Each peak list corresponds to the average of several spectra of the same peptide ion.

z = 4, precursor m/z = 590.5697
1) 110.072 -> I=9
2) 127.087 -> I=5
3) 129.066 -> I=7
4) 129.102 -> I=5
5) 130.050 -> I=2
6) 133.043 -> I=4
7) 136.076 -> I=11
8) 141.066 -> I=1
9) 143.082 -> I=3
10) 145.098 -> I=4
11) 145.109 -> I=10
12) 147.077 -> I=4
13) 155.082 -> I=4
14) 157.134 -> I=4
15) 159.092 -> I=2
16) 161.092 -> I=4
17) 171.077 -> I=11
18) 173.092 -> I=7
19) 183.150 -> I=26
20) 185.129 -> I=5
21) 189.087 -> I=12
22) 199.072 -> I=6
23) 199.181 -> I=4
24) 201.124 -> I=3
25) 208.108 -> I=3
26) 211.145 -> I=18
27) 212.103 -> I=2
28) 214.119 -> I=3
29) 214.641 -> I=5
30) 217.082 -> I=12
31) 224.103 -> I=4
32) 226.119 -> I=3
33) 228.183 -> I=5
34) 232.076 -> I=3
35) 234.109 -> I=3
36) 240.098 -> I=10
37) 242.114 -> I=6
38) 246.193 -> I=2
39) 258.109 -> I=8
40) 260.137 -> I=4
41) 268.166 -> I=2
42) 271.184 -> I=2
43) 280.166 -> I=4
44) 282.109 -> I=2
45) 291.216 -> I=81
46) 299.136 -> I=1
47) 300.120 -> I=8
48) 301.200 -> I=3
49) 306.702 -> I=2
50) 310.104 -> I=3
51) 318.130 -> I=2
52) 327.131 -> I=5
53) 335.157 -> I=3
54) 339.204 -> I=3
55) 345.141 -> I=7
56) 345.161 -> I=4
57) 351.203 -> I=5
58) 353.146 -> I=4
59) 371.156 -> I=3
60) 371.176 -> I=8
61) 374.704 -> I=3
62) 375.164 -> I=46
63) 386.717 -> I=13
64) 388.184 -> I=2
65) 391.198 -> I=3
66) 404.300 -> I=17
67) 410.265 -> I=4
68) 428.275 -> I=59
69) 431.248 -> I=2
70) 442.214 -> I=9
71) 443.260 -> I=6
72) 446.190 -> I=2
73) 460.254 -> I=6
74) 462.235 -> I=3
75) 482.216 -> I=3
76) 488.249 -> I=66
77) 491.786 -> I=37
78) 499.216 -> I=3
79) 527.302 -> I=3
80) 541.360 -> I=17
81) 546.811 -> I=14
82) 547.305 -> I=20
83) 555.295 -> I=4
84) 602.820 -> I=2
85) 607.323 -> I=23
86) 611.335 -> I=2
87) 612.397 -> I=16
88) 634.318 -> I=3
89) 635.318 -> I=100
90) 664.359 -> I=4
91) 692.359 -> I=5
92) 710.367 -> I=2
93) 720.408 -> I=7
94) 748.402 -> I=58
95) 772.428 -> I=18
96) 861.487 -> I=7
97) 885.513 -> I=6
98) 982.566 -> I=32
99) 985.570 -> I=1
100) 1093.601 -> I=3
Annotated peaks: imm(H) at 110.072, imm(C(cam)) at 133.043, internal AT-CO at 145.098, cleaved tag at 145.109, internal AT-H2O at 155.082, internal IA-CO at 157.134, internal TS-CO at 161.092, internal TS-H2O at 171.077, internal AT at 173.092, internal PL-CO at 183.150, internal IA at 185.129, internal TS at 189.087, internal SE-H2O at 199.072, internal PL at 211.145, y(2)++ at 214.641, internal SE at 217.082, internal QP at 226.119, internal C(+57.02)A at 232.076, internal EQ-H2O at 240.098, internal EQ at 258.109, b(1) at 260.137, y(3)++ at 271.184, y(1) at 291.216, internal TSE-H2O at 300.120, y(4)++ at 306.702, internal TSE at 318.130, internal SEQ-H2O at 327.131, internal QPL at 339.204, internal SEQ at 345.141, internal LC(+57.02)A at 345.161, internal PLC(+57.02) at 371.176, b(2) at 375.164, y(5)++ at 386.717, y(2)-H2O at 410.265, y(2) at 428.275, internal PLC(+57.02)A at 442.214, y(6)++ at 443.260, internal TSEQ at 446.190, a(3) at 460.254, internal C(+57.02)ALH at 482.216, b(3) at 488.249, y(7)++ at 491.786, y(3) at 541.360, y(8)-NH3++ at 547.305, internal PLC(+57.02)AL at 555.295, a(4) at 607.323, y(9)-H2O++ at 611.335, y(4) at 612.397, b(4) at 635.318, internal PLC(+57.02)ALH at 692.359, a(5) at 720.408, b(5) at 748.402, y(5) at 772.428, b(6) at 861.487, y(6) at 885.513, y(7) at 982.566, y(8)-NH3 at 1093.601
Ranked matches:
* (+144.10)-DDLFLIATSEQPLC(+57.02)ALHK(+144.10) - 99%
Mods: an iTRAQ 4-plex tag on the N-terminus, carbamidomethylation on C14 and an iTRAQ 4-plex tag on K18; Formula: C100[13C]6H171N25[15N]2O31S; Share of listed intensity explained: 84%; Stretches of unproven order: A7-Q11

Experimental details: organism=Plasmodium falciparum. MS/MS fragmentation: HCD.